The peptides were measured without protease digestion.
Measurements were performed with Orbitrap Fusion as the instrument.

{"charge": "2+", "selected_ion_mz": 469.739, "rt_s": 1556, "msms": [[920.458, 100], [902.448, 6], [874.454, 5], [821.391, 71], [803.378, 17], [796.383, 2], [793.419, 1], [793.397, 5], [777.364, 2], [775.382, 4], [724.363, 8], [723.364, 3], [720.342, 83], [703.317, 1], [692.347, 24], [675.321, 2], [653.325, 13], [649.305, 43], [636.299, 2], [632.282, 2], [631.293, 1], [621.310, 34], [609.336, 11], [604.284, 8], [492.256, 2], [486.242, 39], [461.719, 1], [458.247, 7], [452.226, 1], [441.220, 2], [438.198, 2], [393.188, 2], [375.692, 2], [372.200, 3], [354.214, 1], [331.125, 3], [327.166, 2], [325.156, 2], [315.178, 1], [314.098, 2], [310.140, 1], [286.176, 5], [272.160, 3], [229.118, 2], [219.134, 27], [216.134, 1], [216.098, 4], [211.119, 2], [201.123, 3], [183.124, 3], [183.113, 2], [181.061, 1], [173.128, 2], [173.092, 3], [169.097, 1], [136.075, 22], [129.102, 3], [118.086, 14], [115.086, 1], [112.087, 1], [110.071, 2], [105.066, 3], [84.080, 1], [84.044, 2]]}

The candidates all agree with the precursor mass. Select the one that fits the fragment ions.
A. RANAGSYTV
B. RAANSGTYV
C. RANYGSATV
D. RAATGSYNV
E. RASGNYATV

Result: E, RASGNYATV. In terms of matched b and y ions, the counts are 4 for A, 2 for B, 6 for C, 2 for D and 9 for E.

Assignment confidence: confident, 99%
Peaks accounted for:
Imm-R-17: 112.087
y1: 118.086
Imm-Y: 136.075
int. AT: 173.092
y2-18: 201.123
b2-17: 211.119
y2: 219.134
y3-18: 272.160
b3: 315.178
b6^2: 325.156
b4: 372.200
a5: 458.247
b5: 486.242
a6: 621.310
b6-18: 631.293
b6-17: 632.282
b6: 649.305
a7: 692.347
b7-17: 703.317
b7: 720.342
a8: 793.397
b8-18: 803.378
b8: 821.391
Likely also present: SQDPGTHVV [z=2] - b2 216.098, b3 331.125, y3 354.214, y6 609.336, y7 724.363